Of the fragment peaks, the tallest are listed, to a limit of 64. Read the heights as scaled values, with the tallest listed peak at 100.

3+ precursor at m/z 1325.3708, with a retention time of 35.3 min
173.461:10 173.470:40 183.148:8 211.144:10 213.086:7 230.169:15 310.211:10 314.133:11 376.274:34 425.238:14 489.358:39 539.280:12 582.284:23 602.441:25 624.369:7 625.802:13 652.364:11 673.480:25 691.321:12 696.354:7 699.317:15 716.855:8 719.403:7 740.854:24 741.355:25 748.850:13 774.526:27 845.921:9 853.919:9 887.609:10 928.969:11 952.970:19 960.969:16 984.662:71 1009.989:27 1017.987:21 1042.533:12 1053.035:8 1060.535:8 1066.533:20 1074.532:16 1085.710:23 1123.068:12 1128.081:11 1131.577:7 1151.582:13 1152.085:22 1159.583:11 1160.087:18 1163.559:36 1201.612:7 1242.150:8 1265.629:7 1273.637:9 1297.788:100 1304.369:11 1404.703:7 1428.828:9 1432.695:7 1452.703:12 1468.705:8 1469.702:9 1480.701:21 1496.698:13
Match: (tmt)-FRGESGANDSM(ox)VPLVDNLLGVEMPDTPLTAILK(tmt), probability 0.80; alternatively (tmt)-FRGESGANDSMVPLVDNLLGVEM(ox)PDTPLTAILK(tmt), probability 0.20
Same sequence; the site is what is uncertain.
Protein match: Indoleamine 2,3-dioxygenase-like protein (CTHT_0051700, G0SDG5)
Residues: 300-332
Marked peaks (best match):
183.148	internal PL-CO
211.144	internal PL
213.086	internal PD
230.169	cleaved tag
310.211	internal VPL
314.133	internal PDT
376.274	y1
425.238	internal PLVD
489.358	y2
539.280	internal PLVDN
582.284	b9 2+
602.441	y3
625.802	b10 2+
652.364	internal PLVDNL
673.480	y4
699.317	b11 2+
719.403	b4
748.850	b12 2+
774.526	y5
853.919	b14 2+
887.609	y6
960.969	b16 2+
984.662	y7
1017.987	b17 2+
1074.532	b18 2+
1085.710	y8
1159.583	b20 2+
1160.087	b20 2+ iso1
1163.559	b9
1273.637	b22 2+
1297.788	y10
1428.828	y11
1432.695	b12-CH4SO
1468.705	a12
1469.702	a12 iso1
1496.698	b12

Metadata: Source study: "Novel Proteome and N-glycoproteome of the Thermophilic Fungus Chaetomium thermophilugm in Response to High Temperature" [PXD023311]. Sample species: Thermochaetoides thermophila. Experimental condition: strain: CGMCC 3.17990; material: mycelium; medium: CCM medium; time: 3 days growth; temperature: 30, 50 and 55 °C mixed in one TMT set; fraction: 13. Cleaved with trypsin. Run on Q Exactive Plus, fragmented with HCD.